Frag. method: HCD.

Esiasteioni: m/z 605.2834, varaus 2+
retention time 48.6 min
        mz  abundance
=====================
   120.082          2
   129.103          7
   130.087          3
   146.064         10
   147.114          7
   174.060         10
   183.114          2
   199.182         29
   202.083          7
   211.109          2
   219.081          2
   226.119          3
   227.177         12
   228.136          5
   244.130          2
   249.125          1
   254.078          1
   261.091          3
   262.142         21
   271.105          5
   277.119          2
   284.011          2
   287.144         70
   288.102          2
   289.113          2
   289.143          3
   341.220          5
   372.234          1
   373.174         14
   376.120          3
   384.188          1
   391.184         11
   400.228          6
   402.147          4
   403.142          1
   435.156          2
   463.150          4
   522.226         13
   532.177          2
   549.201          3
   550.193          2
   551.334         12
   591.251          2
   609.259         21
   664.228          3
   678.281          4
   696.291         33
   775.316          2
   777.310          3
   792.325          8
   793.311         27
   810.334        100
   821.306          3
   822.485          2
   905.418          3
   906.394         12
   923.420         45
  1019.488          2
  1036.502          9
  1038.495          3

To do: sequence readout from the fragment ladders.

Precursor (2+) at m/z 605.2834: neutral mass 1208.552 Da.

Take water plus a proton (19.018) as the start and read the y series from the C-terminus:
y1 147.114: +128.096 = K
y2 262.142: +115.028 = D
y3 391.184: +129.042 = E
y4 522.226: +131.042 = M
y5 609.259: +87.033 = S
y6 696.291: +87.032 = S
y7 810.334: +114.043 = N
y8 923.420: +113.086 = L/I
y9 1036.502: +113.082 = L/I
Difference between MH+ and the last y ion: 173.06 = M with the terminal +42.01

The b ladder begins at 1.007 (a proton) and is read from the N-terminus:
b1 174.060: +173.053 = M with the terminal +42.01
b2 287.144: +113.084 = L/I
b3 400.228: +113.084 = L/I

Match: [Acetyl]-MLLNSSMEDK, calculated mass 1208.542 Da. These steps cannot tell L from I.

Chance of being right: 99%
Identified fragments: 147.114: y(1)+; 262.142: y(2)+; 391.184: y(3)+; 522.226: y(4)+; 609.259: y(5)+; 696.291: y(6)+; 810.334: y(7)+; 923.420: y(8)+; 1036.502: y(9)+; 174.060: b(1)+; 287.144: b(2)+; 400.228: b(3)+; 129.103: y(1)-H2O+; 130.087: y(1)-NH3+; 244.130: y(2)-H2O+; 373.174: y(3)-H2O+; 591.251: y(5)-H2O+; 678.281: y(6)-H2O+; 792.325: y(7)-H2O+; 793.311: y(7)-NH3+; 905.418: y(8)-H2O+; 906.394: y(8)-NH3+; 146.064: a(1)+; 372.234: a(3)+; 199.182: int(LL-CO); 202.083: int(NS); 219.081: int(SM); 227.177: int(LL); 228.136: int(LN); 261.091: int(ME); 271.105: int(NSS-H2O); 289.113: int(NSS); 341.220: int(LLN); 376.120: int(MED); 435.156: int(SSME); 463.150: int(SMED)